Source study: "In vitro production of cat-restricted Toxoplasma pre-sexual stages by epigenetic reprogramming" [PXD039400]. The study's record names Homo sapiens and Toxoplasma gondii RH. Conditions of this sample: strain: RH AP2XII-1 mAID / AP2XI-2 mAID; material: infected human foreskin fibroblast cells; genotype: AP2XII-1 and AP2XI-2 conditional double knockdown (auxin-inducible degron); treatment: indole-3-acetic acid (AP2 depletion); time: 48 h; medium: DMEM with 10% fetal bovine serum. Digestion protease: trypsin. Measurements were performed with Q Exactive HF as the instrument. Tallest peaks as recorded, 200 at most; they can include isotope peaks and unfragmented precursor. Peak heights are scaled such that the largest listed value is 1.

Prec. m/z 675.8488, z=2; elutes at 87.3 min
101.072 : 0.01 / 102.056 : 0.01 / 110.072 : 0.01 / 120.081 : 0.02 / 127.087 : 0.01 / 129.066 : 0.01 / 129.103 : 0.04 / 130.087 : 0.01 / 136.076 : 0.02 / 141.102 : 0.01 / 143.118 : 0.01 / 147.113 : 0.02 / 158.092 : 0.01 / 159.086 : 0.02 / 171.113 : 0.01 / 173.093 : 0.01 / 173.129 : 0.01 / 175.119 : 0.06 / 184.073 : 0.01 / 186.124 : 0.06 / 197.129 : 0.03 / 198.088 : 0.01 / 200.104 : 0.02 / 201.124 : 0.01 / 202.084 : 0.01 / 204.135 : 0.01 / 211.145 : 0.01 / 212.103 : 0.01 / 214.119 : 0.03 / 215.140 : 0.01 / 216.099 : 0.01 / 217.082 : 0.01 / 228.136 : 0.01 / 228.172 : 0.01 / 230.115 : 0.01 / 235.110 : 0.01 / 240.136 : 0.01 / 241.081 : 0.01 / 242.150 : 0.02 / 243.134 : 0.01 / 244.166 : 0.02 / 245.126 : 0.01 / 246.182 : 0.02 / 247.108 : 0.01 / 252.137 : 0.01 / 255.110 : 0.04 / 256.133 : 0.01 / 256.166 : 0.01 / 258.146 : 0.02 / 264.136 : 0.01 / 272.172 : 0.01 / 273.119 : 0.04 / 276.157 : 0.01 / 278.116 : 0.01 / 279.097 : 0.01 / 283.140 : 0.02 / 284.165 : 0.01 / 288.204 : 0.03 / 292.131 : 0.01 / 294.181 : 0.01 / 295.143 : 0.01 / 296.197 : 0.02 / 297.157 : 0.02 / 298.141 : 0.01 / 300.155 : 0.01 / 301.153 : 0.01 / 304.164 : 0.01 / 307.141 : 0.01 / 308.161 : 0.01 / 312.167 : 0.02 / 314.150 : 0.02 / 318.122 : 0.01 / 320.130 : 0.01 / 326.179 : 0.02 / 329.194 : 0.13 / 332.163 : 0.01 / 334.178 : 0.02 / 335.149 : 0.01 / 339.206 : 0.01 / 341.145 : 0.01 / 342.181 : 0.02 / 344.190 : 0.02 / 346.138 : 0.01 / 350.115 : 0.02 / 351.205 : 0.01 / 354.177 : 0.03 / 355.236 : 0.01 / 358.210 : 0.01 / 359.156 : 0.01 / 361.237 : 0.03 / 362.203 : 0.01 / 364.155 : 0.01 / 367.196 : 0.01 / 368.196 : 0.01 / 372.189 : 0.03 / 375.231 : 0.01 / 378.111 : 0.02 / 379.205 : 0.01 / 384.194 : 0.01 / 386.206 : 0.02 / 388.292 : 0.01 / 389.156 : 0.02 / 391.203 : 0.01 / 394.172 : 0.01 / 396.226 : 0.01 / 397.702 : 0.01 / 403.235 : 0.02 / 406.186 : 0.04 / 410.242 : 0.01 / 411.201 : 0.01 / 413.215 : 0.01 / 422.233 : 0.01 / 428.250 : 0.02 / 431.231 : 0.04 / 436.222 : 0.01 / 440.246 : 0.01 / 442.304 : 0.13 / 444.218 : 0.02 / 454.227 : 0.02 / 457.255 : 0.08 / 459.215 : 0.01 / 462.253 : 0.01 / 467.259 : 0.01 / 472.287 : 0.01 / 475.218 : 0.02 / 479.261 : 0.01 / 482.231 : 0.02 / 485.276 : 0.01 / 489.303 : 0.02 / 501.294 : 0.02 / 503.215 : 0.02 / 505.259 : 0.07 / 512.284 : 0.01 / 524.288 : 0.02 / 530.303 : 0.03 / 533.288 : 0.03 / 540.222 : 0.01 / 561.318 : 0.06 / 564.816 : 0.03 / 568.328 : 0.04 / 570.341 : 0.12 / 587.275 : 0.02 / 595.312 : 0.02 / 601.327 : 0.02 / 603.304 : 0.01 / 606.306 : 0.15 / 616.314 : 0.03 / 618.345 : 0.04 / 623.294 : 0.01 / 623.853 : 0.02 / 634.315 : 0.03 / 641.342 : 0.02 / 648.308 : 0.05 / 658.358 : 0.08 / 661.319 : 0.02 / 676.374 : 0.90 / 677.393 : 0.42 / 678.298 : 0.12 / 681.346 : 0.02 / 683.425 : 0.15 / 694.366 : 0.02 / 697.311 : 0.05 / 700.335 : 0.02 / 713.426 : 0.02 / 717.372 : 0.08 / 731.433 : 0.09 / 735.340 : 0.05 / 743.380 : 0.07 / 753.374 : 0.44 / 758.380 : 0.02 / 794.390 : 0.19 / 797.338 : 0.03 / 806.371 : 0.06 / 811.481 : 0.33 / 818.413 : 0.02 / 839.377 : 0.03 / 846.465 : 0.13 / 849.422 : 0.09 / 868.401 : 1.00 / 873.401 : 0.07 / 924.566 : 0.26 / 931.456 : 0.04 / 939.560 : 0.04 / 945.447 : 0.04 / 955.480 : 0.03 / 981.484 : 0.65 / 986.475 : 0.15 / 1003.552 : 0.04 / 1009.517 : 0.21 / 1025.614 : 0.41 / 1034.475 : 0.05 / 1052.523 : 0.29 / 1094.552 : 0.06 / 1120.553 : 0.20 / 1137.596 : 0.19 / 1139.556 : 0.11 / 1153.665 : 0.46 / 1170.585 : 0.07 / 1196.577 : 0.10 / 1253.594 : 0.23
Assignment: NVQYDLEQTIK
ID confidence: 90%
Mods: none
Theoretical neutral mass: 1349.6827 Da
Error: +0.3 ppm
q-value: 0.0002
Observed mass: 1349.683 Da
Peak identities: Q immonium (101.072), E immonium (102.056), y1-H2O (129.103), y1-NH3 (130.087), Y immonium (136.076), y1 (147.113), a2 (186.124), b2 (214.119), b3 (342.181), y4-NH3 (472.287), y4 (489.303), y8^2 (505.259), y5-NH3 (601.327), y5 (618.345), y6-H2O (713.426), y6 (731.433), y7 (846.465), y8 (1009.517), y9-NH3 (1120.553), y9 (1137.596)